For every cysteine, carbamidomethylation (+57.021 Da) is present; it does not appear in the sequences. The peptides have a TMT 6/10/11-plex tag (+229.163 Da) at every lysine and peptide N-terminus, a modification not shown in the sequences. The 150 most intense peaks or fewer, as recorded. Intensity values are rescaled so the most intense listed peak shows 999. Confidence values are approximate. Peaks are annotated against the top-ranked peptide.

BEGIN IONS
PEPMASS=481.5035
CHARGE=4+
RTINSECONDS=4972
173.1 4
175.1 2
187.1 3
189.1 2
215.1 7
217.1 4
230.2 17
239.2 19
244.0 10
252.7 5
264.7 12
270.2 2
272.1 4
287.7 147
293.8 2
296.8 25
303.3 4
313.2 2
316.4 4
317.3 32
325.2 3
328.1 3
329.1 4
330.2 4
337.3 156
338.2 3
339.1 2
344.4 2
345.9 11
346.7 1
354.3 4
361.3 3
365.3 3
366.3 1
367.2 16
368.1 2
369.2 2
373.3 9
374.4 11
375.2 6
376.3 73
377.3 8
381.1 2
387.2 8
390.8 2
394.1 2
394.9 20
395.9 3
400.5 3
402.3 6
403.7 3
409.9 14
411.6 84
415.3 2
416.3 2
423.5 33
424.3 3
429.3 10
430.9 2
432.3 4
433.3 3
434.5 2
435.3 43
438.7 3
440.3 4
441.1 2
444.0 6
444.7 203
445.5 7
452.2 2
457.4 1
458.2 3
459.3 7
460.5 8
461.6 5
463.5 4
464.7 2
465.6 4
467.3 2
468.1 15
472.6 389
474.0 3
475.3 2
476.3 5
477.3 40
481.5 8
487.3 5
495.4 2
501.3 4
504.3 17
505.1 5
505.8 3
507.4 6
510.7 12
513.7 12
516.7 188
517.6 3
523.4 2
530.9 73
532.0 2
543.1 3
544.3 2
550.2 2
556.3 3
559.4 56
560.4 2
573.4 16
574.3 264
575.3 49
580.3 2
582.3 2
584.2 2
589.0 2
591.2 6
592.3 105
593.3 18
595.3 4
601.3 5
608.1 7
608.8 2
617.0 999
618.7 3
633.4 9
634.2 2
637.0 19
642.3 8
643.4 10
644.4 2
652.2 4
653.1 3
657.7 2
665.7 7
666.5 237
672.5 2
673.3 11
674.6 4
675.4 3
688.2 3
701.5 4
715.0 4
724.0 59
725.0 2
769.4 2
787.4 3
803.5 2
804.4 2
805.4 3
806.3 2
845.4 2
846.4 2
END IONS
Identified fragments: 376.3 (y1 +K), 477.3 (y2 +T), 592.3 (y3 +D), 296.8 (y3++), 317.3 (b3++ +HHE), 559.4 (b9++), 617.0 (b10++ +D), 411.6 (b10+++), 666.5 (b11++ +V), 444.7 (b11+++), 724.0 (b12++ +D), 516.7 (b13+++ +T), 574.3 (y3-H2O), 472.6 (b7-H2O++ or y7-H2O++), 377.3 (y1 13C), 593.3 (y3 13C)
Possible identities:
1) HHEGGVDVGDVDTK - 99%
Modified residues: only the fixed ones | Molecular formula: C76[13C]8H133N21[15N]2O28 | Share of listed intensity explained: 71% | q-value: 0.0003 | Protein: ATP-citrate synthase (Acly, P16638) | Location: 135-148 | Protein's organism: Rattus norvegicus

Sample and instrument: The origin of the sample is Rattus norvegicus. Recorded for this sample: strain: Han Wistar (RjHan:WI); time: 12 weeks on diet; diet: CDAA and CSAA animals mixed in one TMT plex. Peptides were produced with trypsin as the protease. The instrument in this experiment was Orbitrap Fusion Lumos; ions were fragmented by CID. Expect fragment mass errors of up to 0.5 m/z.